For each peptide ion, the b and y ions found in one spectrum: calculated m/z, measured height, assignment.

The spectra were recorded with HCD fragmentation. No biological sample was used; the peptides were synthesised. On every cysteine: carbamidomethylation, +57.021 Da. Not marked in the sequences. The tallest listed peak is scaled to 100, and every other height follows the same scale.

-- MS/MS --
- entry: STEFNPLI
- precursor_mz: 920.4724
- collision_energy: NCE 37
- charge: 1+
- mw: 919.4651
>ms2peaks
(189.087 45) b2
(245.186 84) y2
(318.130 71) b3
(342.239 100) y3
(465.198 13) b4

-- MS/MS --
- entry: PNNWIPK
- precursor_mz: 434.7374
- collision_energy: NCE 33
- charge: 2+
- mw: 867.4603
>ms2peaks
(147.113 18) y1
(212.103 17) b2
(244.166 100) y2
(326.146 28) b3
(329.190 1) y5++
(357.250 7) y3
(386.211 1) y6++
(512.225 30) b4
(543.329 3) y4
(625.309 6) b5
(657.372 5) y5
(722.362 1) b6
(771.415 16) y6

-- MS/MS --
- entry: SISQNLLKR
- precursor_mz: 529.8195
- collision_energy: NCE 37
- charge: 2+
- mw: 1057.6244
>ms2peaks
(175.119 25) y1
(201.123 50) b2
(288.155 3) b3
(303.214 8) y2
(322.216 1) y5++
(386.245 2) y6++
(416.298 13) y3
(429.761 20) y7++
(486.303 2) y8++
(529.382 12) y4
(643.425 29) y5
(771.484 16) y6
(858.516 100) y7
(971.600 1) y8

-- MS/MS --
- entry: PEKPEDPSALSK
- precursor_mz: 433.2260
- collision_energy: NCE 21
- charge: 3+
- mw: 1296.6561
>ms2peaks
(147.113 9) y1
(227.103 6) b2
(234.145 7) y2
(291.150 4) b5++
(301.679 30) y6++
(347.229 3) y3
(348.664 100) b6++
(355.198 3) b3
(359.193 2) y7++
(397.190 10) b7++
(418.266 6) y4
(423.714 3) y8++
(440.706 6) b8++
(472.240 4) y9++
(476.225 10) b9++
(505.298 7) y5
(532.767 9) b10++
(536.288 11) y10++
(576.283 6) b11++
(581.293 3) b5
(600.809 16) y11++
(602.351 54) y6
(696.320 13) b6
(717.378 3) y7
(943.473 3) y9

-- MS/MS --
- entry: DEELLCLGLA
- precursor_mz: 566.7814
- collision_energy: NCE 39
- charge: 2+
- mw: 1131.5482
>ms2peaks
(203.139 33) y2
(245.077 89) b2
(260.160 5) y3
(373.245 4) y4
(374.119 100) b3
(487.203 53) b4
(600.288 22) b5
(760.318 15) b6

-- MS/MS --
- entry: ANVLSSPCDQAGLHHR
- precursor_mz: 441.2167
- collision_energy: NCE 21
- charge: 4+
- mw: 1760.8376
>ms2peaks
(175.119 3) y1
(186.087 19) b2
(225.122 2) y3++
(285.156 13) b3
(310.175 2) y5++
(311.827 1) y8+++
(312.178 3) y2
(345.693 5) y6++
(397.521 100) y10+++
(398.240 5) b4
(409.723 7) y7++
(426.532 16) y11+++
(449.237 3) y3
(455.542 1) y12+++
(467.236 34) y8++
(485.272 4) b5
(493.237 3) y13+++
(526.260 1) y14+++
(547.251 27) y9++
(562.321 1) y4
(572.304 3) b6
(595.778 58) y10++
(619.342 2) y5
(639.294 7) y11++
(682.810 18) y12++
(690.379 3) y6
(739.352 5) y13++
(818.438 1) y7
(933.465 1) y8

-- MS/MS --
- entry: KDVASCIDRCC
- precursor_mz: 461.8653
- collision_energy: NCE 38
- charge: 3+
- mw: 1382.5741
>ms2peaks
(179.048 19) y1
(207.621 1) b4++
(244.129 16) b2
(339.079 24) y2
(343.198 21) b3
(362.149 1) y5++
(414.235 23) b4
(495.180 37) y3
(501.267 12) b5
(523.258 1) b9++
(610.207 100) y4
(661.297 11) b6
(723.291 35) y5
(883.322 3) y6
(889.408 1) b8
(970.354 1) y7

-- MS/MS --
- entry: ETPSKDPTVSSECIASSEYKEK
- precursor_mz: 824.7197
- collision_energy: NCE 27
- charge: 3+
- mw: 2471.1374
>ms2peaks
(147.113 19) y1
(231.098 20) b2
(527.774 12) y9++
(567.314 11) y4
(607.790 25) y10++
(658.304 14) b6
(759.343 23) y13++
(783.388 26) y6
(870.420 62) y7
(907.927 62) y16++
(941.457 100) y8
(955.473 13) b9
(965.441 41) y17++
(1029.488 16) y18++
(1054.542 22) y9
(1073.004 23) y19++
(1121.531 68) y20++
(1214.572 15) y10
(1517.679 16) y13
(1531.694 12) b14